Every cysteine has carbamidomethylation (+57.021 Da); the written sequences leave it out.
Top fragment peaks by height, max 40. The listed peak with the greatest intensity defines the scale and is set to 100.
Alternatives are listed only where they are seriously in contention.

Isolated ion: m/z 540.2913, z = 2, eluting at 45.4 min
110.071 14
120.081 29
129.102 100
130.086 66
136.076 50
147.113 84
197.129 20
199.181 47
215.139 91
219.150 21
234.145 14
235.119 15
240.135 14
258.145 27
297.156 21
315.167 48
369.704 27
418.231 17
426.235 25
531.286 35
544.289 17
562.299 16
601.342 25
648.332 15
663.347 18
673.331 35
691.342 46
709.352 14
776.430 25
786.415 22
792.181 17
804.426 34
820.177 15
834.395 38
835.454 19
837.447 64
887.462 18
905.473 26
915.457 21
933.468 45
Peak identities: 129.102 (y1-H2O) | 130.086 (y1-NH3) | 136.076 (Imm-Y) | 147.113 (y1) | 215.139 (a2) | 258.145 (y2-H2O) | 531.286 (precursor-H2O++) | 544.289 (b4-H2O) | 562.299 (b4) | 663.347 (a5) | 673.331 (b5-H2O) | 691.342 (b5) | 776.430 (a6) | 786.415 (b6-H2O) | 804.426 (b6) | 837.447 (y6) | 905.473 (a7) | 915.457 (b7-H2O) | 933.468 (b7)
Top candidate: EIYRELEK (confident)
Elemental formula: C48H78N12O16; Cleavages seen: 5 of 7; Source protein: FAD-dependent protein C-terminal domain-containing protein (HMPREF0397_1580, D5REE5); Protein positions: 19-26; Stretches of unproven order: E1-I2, Y3-R4

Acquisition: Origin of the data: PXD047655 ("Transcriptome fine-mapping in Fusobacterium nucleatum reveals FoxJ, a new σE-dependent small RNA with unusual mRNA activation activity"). Sampled organism(s): Fusobacterium nucleatum subsp. nucleatum ATCC 23726. The sample: strain: ATCC 23726; material: cells; genome: NZ_CP028109.1. Cleavage enzyme: trypsin. Instrument: Orbitrap Fusion; fragmentation: HCD.